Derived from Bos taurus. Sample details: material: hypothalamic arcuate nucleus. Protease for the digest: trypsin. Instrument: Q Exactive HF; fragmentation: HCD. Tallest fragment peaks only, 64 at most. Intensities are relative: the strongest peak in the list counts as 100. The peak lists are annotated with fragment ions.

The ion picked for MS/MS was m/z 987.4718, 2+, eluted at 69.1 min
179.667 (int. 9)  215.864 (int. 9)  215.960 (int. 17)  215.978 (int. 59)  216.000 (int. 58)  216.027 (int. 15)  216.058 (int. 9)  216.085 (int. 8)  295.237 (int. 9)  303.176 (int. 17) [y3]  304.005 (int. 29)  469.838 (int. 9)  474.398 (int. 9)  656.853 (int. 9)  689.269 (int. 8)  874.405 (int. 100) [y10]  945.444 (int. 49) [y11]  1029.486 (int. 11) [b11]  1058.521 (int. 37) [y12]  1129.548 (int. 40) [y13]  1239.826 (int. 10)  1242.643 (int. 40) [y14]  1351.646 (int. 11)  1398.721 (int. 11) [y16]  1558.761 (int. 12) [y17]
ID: GSGDVC[Carbamidomethyl]GVLALAPGSSAGDGAR, 0.90
Precursor error: +0.9 ppm
From protein: Probable N-acetyltransferase 14 (NAT14, Q3MHZ1)
Taxon: Bos taurus
Measured neutral mass: 1972.929 Da
Order not fixed by the main ion series: G1-V5, G7-V8, P13-D19, G20-R22